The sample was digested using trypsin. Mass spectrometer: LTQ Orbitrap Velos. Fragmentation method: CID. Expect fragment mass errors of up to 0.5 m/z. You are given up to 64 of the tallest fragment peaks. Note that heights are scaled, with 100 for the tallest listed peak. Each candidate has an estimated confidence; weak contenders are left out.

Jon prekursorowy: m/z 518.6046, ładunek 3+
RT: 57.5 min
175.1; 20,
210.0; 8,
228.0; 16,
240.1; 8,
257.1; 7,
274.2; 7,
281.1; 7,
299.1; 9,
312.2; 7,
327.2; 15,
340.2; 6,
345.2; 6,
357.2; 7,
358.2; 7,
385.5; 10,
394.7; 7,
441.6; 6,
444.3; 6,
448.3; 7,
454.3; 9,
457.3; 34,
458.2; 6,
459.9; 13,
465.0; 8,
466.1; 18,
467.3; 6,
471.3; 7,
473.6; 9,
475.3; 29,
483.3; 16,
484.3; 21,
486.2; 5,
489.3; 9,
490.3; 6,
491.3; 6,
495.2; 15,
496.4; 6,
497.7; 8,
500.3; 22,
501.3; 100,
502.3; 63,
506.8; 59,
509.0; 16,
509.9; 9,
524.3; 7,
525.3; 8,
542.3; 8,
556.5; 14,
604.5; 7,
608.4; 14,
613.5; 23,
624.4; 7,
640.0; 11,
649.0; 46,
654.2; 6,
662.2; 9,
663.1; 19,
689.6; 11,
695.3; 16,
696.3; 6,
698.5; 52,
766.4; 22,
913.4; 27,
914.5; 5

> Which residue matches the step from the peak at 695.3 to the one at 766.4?
Peak-to-peak difference 71.1; matches alanine (A), residue mass 71.0.

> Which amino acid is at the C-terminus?
Lysine, symbol K.

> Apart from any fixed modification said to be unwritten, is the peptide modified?
Yep: oxidation on M8.

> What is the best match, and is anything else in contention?
GTVANVVM[Oxidation]ASLNAYK
Estimated confidence: firm, 99%
Not ruled out: none in contention

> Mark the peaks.
495.2 -> y4, 608.4 -> y5, 695.3 -> y6, 766.4 -> y7, 913.4 -> y8, 457.3 -> y8²⁺, 506.8 -> y9²⁺, 556.5 -> y10²⁺, 613.5 -> y11²⁺, 649.0 -> y12²⁺, 698.5 -> y13²⁺, 542.3 -> b6, 394.7 -> b8²⁺, 473.6 -> b10²⁺, 640.0 -> y12-H2O²⁺, 240.1 -> b3-H2O, 524.3 -> b6-H2O, 525.3 -> b6-NH3, 696.3 -> y6 isotope, 914.5 -> y8 isotope

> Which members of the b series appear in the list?
b6, b8 and b10.

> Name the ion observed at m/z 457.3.
The ion observed at m/z 457.3 is y8²⁺. It represents the last 8 residues (MASLNAYK), charge 2+.

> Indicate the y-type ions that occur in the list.
y4, y5, y6, y7, y8, y9, y10, y11, y12 and y13.